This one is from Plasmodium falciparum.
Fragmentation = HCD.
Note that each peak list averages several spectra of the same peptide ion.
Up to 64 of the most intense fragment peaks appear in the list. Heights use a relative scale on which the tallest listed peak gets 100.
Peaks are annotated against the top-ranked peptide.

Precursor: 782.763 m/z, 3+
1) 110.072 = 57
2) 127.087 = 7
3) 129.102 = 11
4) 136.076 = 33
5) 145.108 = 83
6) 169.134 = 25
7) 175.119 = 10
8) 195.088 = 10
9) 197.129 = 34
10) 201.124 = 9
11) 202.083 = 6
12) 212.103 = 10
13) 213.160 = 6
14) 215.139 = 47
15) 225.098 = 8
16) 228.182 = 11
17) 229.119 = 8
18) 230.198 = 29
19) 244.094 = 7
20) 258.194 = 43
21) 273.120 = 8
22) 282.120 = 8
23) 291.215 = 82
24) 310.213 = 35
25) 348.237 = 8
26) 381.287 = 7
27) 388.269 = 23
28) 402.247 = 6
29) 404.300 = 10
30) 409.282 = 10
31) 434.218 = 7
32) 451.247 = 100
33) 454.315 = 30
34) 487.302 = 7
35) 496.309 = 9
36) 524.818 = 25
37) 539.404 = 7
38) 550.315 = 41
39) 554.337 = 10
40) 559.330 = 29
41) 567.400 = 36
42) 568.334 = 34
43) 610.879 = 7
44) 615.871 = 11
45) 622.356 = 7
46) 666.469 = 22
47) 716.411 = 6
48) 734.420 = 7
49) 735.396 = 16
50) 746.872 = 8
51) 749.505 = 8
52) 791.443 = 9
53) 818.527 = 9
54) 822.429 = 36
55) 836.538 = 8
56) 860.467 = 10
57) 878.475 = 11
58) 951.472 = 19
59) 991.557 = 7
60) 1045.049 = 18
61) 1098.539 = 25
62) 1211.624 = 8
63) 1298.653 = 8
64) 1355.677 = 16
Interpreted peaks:
451.25	y_2
145.11	whole tag
291.22	y_1
110.07	imm H
258.19	b_1
550.32	y_3
822.43	y_6
567.40	b_4
310.21	int(PVL)
197.13	int(PV)
568.33	b_10++
454.32	b_3
230.20	a_1
559.33	b_10-H2O++
1098.54	y_8
169.13	int(PV-CO)
524.82	b_9++
666.47	b_5
951.47	y_7
1045.05	y_18++
735.40	y_5
1355.68	y_11
615.87	b_11-H2O++
409.28	int(PVLV)
195.09	int(HG)
201.12	int(VT)
496.31	b_8++
282.12	int(SHG)
749.51	b_6-H2O
746.87	y_12++
273.12	int(SNA)
1298.65	y_10
836.54	b_7-H2O
1211.62	y_9
225.10	int(SH)
434.22	y_2-NH3
539.40	a_4
487.30	b_8-H2O++
202.08	int(SN)
213.16	int(VL)
Shortlist:
* (+144.10)-LPVLVTSHGSIFESNAVC(+57.02)K(+144.10) (confident)
Elemental formula: C99[13C]6H172N26[15N]2O30S
Cleavages seen: 15 of 18
Order not shown by the fragments: P2-V3, T6-S7, N15-A16